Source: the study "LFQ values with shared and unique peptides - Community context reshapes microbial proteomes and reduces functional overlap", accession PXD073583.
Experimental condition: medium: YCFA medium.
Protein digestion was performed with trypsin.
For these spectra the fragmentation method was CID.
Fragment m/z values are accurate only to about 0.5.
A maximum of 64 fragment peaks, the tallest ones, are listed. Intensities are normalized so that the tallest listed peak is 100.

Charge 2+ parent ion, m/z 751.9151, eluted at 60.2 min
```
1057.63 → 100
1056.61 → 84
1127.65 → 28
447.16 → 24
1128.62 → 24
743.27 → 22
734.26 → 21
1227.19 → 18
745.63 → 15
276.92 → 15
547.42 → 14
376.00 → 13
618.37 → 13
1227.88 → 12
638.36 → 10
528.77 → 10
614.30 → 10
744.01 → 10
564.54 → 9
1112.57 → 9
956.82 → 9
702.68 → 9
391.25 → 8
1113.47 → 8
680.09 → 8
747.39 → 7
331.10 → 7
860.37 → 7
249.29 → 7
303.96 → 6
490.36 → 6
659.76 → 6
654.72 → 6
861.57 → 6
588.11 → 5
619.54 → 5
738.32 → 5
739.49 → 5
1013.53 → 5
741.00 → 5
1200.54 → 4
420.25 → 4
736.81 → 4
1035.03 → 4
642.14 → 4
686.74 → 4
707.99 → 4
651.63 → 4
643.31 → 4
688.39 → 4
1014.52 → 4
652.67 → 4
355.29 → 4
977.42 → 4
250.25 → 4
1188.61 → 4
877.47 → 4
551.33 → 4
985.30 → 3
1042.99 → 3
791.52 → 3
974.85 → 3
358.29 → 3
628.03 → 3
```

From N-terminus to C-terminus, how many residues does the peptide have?
The peptide is 14 residues long.

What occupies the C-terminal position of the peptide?
Arginine [R].

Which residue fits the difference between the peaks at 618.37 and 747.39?
Observed difference: 129.02. Matching residue: glutamate (E). Residue mass: 129.04.

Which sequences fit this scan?
1. YLVAPVLEAGVSER - 0.99

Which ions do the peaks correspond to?
391.25 y3, 490.36 y4, 547.42 y5, 618.37 y6, 747.39 y7, 860.37 y8, 1056.61 y10, 528.77 y10++, 1127.65 y11, 564.54 y11++, 614.30 y12++, 276.92 b2, 376.00 b3, 447.16 b4, 956.82 b9, 1013.53 b10, 1112.57 b11, 358.29 b3-H2O, 249.29 a2, 743.27 parent-H2O++, 619.54 y6 M+1, 1128.62 y11 M+1